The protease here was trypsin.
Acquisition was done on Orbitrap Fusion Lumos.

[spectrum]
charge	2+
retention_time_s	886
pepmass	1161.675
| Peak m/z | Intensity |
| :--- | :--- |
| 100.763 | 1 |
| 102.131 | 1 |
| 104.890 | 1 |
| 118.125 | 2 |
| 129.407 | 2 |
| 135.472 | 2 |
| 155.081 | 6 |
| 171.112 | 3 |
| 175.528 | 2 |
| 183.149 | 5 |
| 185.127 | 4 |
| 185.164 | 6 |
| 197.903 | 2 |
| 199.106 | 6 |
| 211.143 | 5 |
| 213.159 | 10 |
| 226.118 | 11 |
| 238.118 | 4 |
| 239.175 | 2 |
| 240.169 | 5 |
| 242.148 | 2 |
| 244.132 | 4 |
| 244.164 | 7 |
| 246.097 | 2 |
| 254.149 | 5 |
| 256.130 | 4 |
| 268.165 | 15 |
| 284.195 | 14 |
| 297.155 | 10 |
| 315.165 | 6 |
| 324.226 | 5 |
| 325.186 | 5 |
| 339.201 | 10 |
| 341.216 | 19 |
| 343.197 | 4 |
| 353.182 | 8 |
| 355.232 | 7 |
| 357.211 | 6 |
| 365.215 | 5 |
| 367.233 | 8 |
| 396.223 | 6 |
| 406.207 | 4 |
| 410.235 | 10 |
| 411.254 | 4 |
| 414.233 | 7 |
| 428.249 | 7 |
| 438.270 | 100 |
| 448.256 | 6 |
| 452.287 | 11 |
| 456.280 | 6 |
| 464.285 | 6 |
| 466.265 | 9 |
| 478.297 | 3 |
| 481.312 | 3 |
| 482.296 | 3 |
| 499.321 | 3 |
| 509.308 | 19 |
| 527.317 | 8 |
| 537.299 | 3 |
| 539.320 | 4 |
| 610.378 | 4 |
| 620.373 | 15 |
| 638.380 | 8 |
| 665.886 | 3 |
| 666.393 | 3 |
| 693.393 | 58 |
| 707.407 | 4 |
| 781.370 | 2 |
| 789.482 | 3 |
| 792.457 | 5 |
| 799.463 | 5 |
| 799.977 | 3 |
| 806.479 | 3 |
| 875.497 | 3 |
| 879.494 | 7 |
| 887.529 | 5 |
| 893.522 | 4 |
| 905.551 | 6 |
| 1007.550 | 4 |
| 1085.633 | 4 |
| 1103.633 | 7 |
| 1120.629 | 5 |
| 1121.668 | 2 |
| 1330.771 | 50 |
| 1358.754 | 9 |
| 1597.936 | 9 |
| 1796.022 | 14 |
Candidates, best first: {"VLAATAPTPGIPILQSVPSAPPPK": "firm"}
PTMs: none; Chemical formula: C108H180N26O30; Intensity explained: 74%; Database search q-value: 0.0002
What each peak is:
438.270	y4
693.393	y7
1330.771	y13
341.216	y3
509.308	y5
268.165	int(PGI)
284.195	b3
1796.022	y18
452.287	int(PILQ)
297.155	int(QSV-H2O)
213.159	b2
466.265	int(PTPGI)
1597.936	y16
527.317	b6
638.380	int(PILQSV)
353.182	int(PTPG)
244.164	y2
1103.633	y23-NH3++
879.494	b10
428.249	int(LQSV)
355.232	b4
315.165	int(QSV)
357.211	int(LAAT)
155.081	int(PG)
185.164	a2
456.280	b5
199.106	int(PT)
211.143	int(IP)
799.463	y16++
792.457	y8
324.226	int(IPI)
1120.629	y11
183.149	int(IP-CO)
365.215	int(PGIP)
1007.550	y10
539.320	int(PILQS)
185.127	int(LA)
256.130	int(TPG)
238.118	int(TPG-H2O)
707.407	b8-H2O
478.297	int(PGIPI)
499.321	a6
171.112	int(GI)
666.393	y13++ iso1
665.886	y13++
242.148	int(LQ)